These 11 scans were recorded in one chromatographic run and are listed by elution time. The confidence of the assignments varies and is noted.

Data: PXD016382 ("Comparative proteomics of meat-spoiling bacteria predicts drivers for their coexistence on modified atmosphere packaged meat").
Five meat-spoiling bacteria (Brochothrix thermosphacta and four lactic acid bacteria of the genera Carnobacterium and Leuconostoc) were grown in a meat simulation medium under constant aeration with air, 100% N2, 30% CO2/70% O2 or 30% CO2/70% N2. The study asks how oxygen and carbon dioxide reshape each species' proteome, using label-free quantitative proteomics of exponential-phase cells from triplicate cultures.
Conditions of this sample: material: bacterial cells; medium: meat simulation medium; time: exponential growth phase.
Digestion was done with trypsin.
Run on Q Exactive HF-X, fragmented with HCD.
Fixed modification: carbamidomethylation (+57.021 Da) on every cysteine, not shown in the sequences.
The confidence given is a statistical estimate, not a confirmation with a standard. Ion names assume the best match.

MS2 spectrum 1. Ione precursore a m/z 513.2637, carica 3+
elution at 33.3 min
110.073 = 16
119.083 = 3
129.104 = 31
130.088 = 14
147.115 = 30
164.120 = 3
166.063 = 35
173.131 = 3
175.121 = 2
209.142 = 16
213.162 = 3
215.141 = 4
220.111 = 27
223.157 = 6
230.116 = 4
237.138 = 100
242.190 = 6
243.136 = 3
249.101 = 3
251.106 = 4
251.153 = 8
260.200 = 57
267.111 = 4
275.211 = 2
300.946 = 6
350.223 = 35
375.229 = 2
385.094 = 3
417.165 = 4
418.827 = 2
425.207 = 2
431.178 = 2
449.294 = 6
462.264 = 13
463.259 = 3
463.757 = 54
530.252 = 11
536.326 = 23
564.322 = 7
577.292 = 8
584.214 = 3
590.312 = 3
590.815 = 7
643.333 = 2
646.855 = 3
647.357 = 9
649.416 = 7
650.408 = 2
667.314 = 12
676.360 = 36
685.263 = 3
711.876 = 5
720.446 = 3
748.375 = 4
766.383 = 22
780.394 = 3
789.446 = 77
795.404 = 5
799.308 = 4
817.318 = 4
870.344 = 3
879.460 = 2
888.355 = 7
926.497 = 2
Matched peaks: y1+ = 147.115 | y2+ = 275.211 | y5+ = 536.326 | y7+ = 720.446 | b2+ = 267.111 | b7+ = 817.318 | b8+ = 888.355 | y1-H2O+ = 129.104 | y1-NH3+ = 130.088 | b2-H2O+ = 249.101 | b5-H2O+ = 584.214 | b6-H2O+ = 685.263 | b7-H2O+ = 799.308 | b8-H2O+ = 870.344 | H immonium = 110.073
Candidates: {"EHGYDTNAIGGFKK as its M+1 isotope": "90%"}
Species: Carnobacterium maltaromaticum
Stretches of unproven order: E1-H2, G3-N7, G10-F12

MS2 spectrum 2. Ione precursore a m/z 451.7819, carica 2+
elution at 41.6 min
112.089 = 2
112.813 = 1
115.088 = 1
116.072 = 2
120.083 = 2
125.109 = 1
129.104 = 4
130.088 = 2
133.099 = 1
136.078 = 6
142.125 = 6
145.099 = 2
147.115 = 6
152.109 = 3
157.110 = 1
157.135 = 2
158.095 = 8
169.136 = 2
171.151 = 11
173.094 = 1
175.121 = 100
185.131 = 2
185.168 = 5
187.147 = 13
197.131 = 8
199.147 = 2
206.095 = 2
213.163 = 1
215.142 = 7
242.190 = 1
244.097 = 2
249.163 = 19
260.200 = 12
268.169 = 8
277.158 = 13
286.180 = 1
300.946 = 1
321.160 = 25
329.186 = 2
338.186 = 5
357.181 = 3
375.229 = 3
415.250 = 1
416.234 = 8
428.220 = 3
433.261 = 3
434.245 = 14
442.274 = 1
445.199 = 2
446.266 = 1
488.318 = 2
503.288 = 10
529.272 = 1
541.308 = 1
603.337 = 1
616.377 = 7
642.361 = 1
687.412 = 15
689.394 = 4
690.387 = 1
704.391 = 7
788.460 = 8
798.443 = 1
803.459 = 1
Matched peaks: y1+ = 147.115 | y2+ = 260.200 | y3+ = 375.229 | y4+ = 446.266 | y5+ = 503.288 | y6+ = 616.377 | y7+ = 687.412 | y8+ = 788.460 | b2+ = 215.142 | b3+ = 286.180 | y1-H2O+ = 129.104 | y1-NH3+ = 130.088 | y2-H2O+ = 242.190 | b2-H2O+ = 197.131 | b3-H2O+ = 268.169 | a2+ = 187.147 | precursor-H2O++ = 442.274 | internal GAD = 244.097 | internal LGAD = 357.181
Candidates: {"LTALGADIK as its M+1 isotope": "99%"}
Species: Carnobacterium maltaromaticum
Stretches of unproven order: none

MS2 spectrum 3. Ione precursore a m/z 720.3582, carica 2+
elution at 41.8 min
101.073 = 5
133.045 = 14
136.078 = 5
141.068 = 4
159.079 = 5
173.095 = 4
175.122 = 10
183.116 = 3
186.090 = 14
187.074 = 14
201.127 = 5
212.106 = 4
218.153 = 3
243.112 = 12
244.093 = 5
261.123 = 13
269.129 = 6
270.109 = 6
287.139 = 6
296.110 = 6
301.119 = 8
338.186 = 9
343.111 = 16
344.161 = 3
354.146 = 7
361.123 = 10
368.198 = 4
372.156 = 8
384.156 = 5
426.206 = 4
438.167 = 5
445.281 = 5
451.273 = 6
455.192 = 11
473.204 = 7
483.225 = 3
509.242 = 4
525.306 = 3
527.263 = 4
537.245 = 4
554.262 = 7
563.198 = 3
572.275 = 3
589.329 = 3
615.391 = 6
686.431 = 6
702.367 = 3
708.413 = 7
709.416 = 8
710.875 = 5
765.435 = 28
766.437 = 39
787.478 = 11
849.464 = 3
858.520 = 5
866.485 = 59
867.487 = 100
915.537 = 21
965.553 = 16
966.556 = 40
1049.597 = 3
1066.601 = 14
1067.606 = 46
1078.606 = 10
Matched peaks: y2+ = 218.153 | y4+ = 445.281 | y6+ = 615.391 | y7+ = 686.431 | y8+ = 787.478 | y9+ = 858.520 | y10+ = 915.537 | y11+ = 1078.606 | b3+ = 361.123 | y2-NH3+ = 201.127 | b3-H2O+ = 343.111 | b5-H2O+ = 563.198 | a2+ = 173.095 | C(cam) immonium = 133.045 | Y immonium = 136.078
Candidates: {"EACYGATAGINLAK as its M+1 isotope": "90%"}
Species: Carnobacterium maltaromaticum
Stretches of unproven order: E1-C3, G9-I10, N11-L12, A13-K14

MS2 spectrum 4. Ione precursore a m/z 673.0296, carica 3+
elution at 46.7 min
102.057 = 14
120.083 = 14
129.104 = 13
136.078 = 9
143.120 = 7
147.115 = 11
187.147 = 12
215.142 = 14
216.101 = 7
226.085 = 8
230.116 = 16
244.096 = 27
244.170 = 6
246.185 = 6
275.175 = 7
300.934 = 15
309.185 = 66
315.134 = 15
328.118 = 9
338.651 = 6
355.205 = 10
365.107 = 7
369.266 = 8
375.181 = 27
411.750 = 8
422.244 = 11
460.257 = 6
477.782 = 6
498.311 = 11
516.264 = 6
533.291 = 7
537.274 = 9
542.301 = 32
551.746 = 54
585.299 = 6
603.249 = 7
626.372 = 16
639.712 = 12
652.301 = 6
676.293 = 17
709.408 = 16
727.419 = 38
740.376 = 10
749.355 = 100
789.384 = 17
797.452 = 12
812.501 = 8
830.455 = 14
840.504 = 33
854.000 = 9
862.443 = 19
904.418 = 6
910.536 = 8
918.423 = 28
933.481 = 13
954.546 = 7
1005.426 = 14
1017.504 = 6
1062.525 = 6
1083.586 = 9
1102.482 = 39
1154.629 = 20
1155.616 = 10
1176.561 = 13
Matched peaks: y1+ = 147.115 | y2+ = 275.175 | y3+ = 422.244 | y4+ = 537.274 | y5+ = 652.301 | y6+ = 749.355 | y6++ = 375.181 | y7+ = 862.443 | y8+ = 933.481 | y9+ = 1062.525 | y10+ = 1176.561 | b3+ = 369.266 | b4+ = 498.311 | b5+ = 626.372 | b6+ = 727.419 | b7+ = 840.504 | b8+ = 954.546 | b8++ = 477.782 | b9+ = 1083.586 | b9++ = 542.301 | b10+ = 1154.629 | y1-H2O+ = 129.104 | b6-H2O+ = 709.408 | b6-H2O++ = 355.205 | b7-H2O++ = 411.750 | b9-H2O++ = 533.291 | internal TI-CO = 187.147 | internal TI = 215.142 | internal NE-CO = 216.101 | internal NE-H2O = 226.085 | internal QT = 230.116 | internal NE = 244.096 | internal NEA = 315.134 | internal PDD = 328.118 | internal PDDFQ = 603.249 | E immonium = 102.057 | F immonium = 120.083
Candidates: {"RVIEQTINEALPDDFQK as its M+1 isotope": "99%"}
Species: Carnobacterium maltaromaticum
Stretches of unproven order: R1-I3

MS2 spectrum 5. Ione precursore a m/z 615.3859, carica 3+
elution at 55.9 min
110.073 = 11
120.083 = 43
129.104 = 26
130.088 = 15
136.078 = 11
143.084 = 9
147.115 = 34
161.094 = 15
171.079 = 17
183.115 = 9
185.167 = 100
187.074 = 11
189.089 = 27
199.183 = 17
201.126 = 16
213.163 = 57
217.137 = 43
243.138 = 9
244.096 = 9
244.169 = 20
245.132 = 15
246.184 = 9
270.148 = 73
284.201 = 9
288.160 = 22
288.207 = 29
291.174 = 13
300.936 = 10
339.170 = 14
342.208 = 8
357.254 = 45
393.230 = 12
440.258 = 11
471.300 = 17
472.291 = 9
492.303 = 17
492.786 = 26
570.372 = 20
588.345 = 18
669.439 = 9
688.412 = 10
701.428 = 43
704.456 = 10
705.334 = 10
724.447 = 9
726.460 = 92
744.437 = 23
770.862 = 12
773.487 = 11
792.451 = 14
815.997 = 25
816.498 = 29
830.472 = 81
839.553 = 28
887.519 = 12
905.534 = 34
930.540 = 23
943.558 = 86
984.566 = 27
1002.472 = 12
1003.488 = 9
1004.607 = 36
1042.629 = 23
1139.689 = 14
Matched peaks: y1+ = 147.115 | y3+ = 357.254 | y4+ = 471.300 | y5+ = 570.372 | y6+ = 669.439 | y7+ = 726.460 | y8+ = 839.553 | y11+ = 1139.689 | y13++ = 688.412 | y16++ = 815.997 | b2+ = 213.163 | b3+ = 284.201 | b7+ = 704.456 | b9+ = 905.534 | b10+ = 1004.607 | y1-H2O+ = 129.104 | y1-NH3+ = 130.088 | b9-H2O+ = 887.519 | a2+ = 185.167 | internal AIAH = 393.230 | H immonium = 110.073 | y16++ iso1 = 816.498
Candidates: {"IVAIAHVSNVLGVVNPIK as its M+1 isotope": "99%"}
Species: Carnobacterium maltaromaticum
Stretches of unproven order: I1-V2, I4-A5, H6-V7, S8-N9, P16-I17

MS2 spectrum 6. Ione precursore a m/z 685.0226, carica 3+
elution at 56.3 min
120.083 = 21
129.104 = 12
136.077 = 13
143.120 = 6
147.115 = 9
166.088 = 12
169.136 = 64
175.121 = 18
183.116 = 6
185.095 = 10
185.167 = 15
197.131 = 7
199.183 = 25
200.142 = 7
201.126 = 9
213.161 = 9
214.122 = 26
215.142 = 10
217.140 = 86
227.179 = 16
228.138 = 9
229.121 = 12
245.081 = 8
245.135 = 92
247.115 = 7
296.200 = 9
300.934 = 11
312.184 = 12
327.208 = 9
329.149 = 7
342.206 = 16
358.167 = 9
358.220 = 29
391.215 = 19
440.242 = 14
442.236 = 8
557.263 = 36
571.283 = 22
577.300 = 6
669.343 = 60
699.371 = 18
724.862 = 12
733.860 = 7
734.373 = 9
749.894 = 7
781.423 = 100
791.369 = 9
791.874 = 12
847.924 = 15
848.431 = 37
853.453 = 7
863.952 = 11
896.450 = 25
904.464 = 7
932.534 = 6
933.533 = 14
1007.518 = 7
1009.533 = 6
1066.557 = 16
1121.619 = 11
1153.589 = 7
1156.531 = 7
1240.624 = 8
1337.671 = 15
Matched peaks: y1+ = 175.121 | y2+ = 312.184 | y3+ = 440.242 | y4+ = 571.283 | y6+ = 781.423 | y6++ = 391.215 | y7+ = 896.450 | y8+ = 1009.533 | y9+ = 1066.557 | y10+ = 1153.589 | y10++ = 577.300 | y11+ = 1240.624 | y12+ = 1337.671 | y12++ = 669.343 | y13++ = 733.860 | y15++ = 847.924 | y16++ = 904.464 | b2+ = 245.135 | b3+ = 358.220 | y13-H2O++ = 724.862 | a2+ = 217.140 | internal PS = 185.095 | internal IL-CO = 199.183 | internal LD-CO = 201.126 | internal IL = 227.179 | internal LD = 229.121 | internal DE = 245.081 | internal PSSG = 329.149 | internal ILD = 342.206 | internal LDE = 358.167 | internal PSSGL = 442.236 | internal PSSGLD = 557.263 | y15++ iso1 = 848.431
Candidates: {"LMILDEPSSGLDPLMQHR as its M+1 isotope": "99%"}
Species: Carnobacterium maltaromaticum
Stretches of unproven order: L1-M2, L4-D5, P13-L14

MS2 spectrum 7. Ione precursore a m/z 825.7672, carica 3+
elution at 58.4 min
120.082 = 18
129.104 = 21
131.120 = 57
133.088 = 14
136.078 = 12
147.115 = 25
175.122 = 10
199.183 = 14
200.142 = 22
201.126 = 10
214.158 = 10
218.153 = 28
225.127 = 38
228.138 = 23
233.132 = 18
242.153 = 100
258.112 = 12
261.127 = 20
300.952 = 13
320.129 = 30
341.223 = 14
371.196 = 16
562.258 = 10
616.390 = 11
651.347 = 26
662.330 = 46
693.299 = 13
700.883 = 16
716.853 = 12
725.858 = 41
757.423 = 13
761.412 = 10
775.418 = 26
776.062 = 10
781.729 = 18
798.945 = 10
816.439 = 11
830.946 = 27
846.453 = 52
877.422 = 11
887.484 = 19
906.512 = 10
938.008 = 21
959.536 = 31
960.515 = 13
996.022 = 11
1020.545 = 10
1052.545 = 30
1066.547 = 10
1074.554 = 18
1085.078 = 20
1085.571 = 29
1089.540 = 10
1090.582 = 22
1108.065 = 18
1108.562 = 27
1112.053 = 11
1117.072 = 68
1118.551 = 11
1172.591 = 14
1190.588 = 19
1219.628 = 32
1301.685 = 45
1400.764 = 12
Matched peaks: y1+ = 147.115 | y2+ = 218.153 | y5+ = 616.390 | y8+ = 959.536 | y9+ = 1074.554 | y12+ = 1301.685 | y12++ = 651.347 | y13+ = 1400.764 | y13++ = 700.883 | y14++ = 757.423 | y15++ = 830.946 | y16++ = 887.484 | y17++ = 938.008 | y19++ = 1052.545 | y20++ = 1117.072 | b2+ = 242.153 | b3+ = 371.196 | y1-H2O+ = 129.104 | y2-H2O+ = 200.142 | y2-NH3+ = 201.126 | y15-CH4SO++ = 798.945 | y19-CH4SO++ = 1020.545 | y20-H2O++ = 1108.065 | y20-NH3++ = 1108.562 | y21-NH3++ = 1172.591 | b2-NH3+ = 225.127 | a2+ = 214.158 | internal VGA = 228.138 | internal QE = 258.112 | internal LVGA = 341.223
Candidates: {"IQENDTLM(+15.99)LVGAVDDLDRLEAK as its M+1 isotope": "99%"}
Species: Carnobacterium maltaromaticum
Stretches of unproven order: I1-Q2, N4-D5, G11-V13, D15-D17, R18-E20

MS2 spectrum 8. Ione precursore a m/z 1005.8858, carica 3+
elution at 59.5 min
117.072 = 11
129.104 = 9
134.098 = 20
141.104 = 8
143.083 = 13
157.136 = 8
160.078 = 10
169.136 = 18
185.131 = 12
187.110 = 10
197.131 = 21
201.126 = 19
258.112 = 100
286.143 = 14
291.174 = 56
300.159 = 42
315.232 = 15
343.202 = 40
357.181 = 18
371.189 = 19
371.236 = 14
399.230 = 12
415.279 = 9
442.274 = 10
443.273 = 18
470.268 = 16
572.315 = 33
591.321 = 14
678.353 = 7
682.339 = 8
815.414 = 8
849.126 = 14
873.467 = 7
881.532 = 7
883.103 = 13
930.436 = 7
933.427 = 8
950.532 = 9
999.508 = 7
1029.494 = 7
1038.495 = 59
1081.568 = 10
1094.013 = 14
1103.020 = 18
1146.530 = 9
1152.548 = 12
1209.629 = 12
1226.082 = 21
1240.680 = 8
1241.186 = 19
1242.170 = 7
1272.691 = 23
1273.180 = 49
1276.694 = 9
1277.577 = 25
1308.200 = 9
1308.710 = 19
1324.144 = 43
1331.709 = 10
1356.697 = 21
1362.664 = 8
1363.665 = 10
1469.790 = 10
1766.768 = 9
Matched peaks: y12+ = 1331.709 | y23++ = 1272.691 | y24++ = 1308.200 | b2+ = 185.131 | b3+ = 300.159 | b4+ = 399.230 | b5+ = 470.268 | b8+ = 815.414 | y1-H2O+ = 129.104 | y3-NH3+ = 371.236 | y23-CH4SO++ = 1240.680 | b13-H2O+ = 1308.710 | a2+ = 157.136 | a5+ = 442.274 | y23-CH4SO++ iso1 = 1241.186
Candidates: {"LADVAPTM(+15.99)LDLLGVEKPVEMTGESLIQK as its M+2 isotope": "55%", "another sequence or form": "45%"}

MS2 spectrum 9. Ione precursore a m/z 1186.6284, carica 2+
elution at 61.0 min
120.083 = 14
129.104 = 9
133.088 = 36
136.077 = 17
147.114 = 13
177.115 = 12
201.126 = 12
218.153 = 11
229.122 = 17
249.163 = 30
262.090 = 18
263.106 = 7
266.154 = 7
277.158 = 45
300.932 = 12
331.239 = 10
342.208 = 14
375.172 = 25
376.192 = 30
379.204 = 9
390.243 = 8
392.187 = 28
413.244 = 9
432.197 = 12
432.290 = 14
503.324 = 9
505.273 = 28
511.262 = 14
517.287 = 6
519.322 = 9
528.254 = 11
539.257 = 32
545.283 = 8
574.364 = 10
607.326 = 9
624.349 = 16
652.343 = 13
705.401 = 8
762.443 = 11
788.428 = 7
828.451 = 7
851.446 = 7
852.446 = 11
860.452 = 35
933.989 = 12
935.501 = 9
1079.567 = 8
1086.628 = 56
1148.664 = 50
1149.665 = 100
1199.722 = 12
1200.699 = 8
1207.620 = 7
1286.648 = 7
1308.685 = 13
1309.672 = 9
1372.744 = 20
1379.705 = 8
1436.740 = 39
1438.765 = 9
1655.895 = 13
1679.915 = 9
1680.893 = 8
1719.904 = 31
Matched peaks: y1+ = 147.114 | y2+ = 218.153 | y3+ = 331.239 | y4+ = 432.290 | y5+ = 503.324 | y6+ = 574.364 | y7+ = 705.401 | y8+ = 852.446 | y10+ = 1079.567 | y11+ = 1207.620 | y12+ = 1308.685 | y13+ = 1379.705 | y14+ = 1436.740 | y17+ = 1719.904 | y17++ = 860.452 | y18++ = 933.989 | b2+ = 277.158 | b3+ = 390.243 | b4+ = 505.273 | b5+ = 652.343 | b8+ = 935.501 | y1-H2O+ = 129.104 | y2-NH3+ = 201.126 | y14-CH4SO+ = 1372.744 | y17-CH4SO+ = 1655.895 | y17-CH4SO++ = 828.451 | y17-H2O++ = 851.446 | a2+ = 249.163 | a5+ = 624.349 | internal NIM(+15.99) = 375.172 | internal LDF = 376.192 | internal YLD = 392.187 | internal YLDF = 539.257 | F immonium = 120.083 | Y immonium = 136.077
Candidates: {"IYLDFPSVGATQNIM(+15.99)MAATLAK as its M+1 isotope": "90%", "IYLDFPSVGATQNIMM(+15.99)AATLAK as its M+1 isotope": "5%"}
Same sequence; the site is what is uncertain.
Stretches of unproven order: I1-Y2, P6-V8, N13-I14

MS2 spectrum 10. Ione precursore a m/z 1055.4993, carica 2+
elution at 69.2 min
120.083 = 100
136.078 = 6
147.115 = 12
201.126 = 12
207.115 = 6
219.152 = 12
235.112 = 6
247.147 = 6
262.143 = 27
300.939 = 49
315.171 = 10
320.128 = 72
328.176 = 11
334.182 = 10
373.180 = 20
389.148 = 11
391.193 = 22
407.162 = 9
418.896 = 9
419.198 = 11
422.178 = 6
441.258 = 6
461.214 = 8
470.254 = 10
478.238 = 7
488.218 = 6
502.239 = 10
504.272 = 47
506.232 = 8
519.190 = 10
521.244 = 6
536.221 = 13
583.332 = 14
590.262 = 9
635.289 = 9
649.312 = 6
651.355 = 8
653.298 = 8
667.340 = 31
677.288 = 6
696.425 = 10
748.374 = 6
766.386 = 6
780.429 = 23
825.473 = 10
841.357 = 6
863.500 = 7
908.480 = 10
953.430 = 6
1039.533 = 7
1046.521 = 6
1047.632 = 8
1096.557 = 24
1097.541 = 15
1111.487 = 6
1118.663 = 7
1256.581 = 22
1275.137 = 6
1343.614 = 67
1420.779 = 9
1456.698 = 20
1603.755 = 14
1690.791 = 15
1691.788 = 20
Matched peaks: y1+ = 147.115 | y2+ = 262.143 | y4+ = 504.272 | y5+ = 667.340 | y6+ = 780.429 | y7+ = 908.480 | y8+ = 1039.533 | y9+ = 1096.557 | y10+ = 1256.581 | y11+ = 1343.614 | y12+ = 1456.698 | y13+ = 1603.755 | y14+ = 1690.791 | b3+ = 320.128 | b4+ = 419.198 | b5+ = 506.232 | b6+ = 653.298 | b7+ = 766.386 | y3-H2O+ = 373.180 | b5-H2O+ = 488.218 | b6-H2O+ = 635.289 | b7-H2O+ = 748.374 | a5+ = 478.238 | internal LS = 201.126 | internal SF-CO = 207.115 | internal FV-CO = 219.152 | internal SF = 235.112 | internal FV = 247.147 | internal FVS = 334.182 | F immonium = 120.083 | Y immonium = 136.078 | y14+ iso1 = 1691.788
Candidates: {"GDFVSFLSCGMQLYLEDK as its M+1 isotope": "99%"}
Species: Carnobacterium maltaromaticum
Stretches of unproven order: G1-F3, L15-E16

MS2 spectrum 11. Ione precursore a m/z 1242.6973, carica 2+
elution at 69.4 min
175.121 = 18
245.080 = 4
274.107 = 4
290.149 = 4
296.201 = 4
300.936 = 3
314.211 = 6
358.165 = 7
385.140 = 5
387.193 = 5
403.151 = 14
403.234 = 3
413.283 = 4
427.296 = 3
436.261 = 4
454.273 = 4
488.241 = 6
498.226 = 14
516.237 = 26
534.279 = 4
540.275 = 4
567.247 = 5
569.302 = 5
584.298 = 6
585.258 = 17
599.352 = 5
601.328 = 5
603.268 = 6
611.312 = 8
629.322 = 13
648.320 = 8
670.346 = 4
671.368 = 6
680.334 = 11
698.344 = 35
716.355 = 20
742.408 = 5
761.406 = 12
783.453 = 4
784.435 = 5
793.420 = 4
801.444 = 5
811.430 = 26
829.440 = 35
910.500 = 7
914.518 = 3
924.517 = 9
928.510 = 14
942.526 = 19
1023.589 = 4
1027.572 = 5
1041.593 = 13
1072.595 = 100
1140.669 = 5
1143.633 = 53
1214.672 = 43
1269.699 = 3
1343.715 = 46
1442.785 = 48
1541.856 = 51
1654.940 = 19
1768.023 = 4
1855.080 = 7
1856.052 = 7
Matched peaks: y1+ = 175.121 | y2+ = 290.149 | y3+ = 403.234 | y4+ = 534.279 | y5+ = 648.320 | y6+ = 761.406 | y9+ = 1072.595 | y10+ = 1143.633 | y11+ = 1214.672 | y12+ = 1343.715 | y13+ = 1442.785 | y14+ = 1541.856 | y15+ = 1654.940 | y16+ = 1768.023 | b4+ = 387.193 | b5+ = 516.237 | b6+ = 629.322 | b7+ = 716.355 | b8+ = 829.440 | b9+ = 942.526 | b10+ = 1041.593 | b11+ = 1140.669 | b12+ = 1269.699 | b5-H2O+ = 498.226 | b6-H2O+ = 611.312 | b7-H2O+ = 698.344 | b8-H2O+ = 811.430 | b9-H2O+ = 924.517 | b10-H2O+ = 1023.589 | a5+ = 488.241 | a6+ = 601.328 | a8+ = 801.444 | internal DE = 245.080 | internal SAD = 274.107 | internal ISL-H2O = 296.201 | internal ISL = 314.211 | internal DEI = 358.165 | internal SADE = 403.151 | internal SLIV = 413.283 | internal ISLI = 427.296
Candidates: {"ISADEISLIVVEAAPTILNMLDR as its M+1 isotope": "99%"}
Species: Carnobacterium maltaromaticum
Stretches of unproven order: I1-D4, P15-I17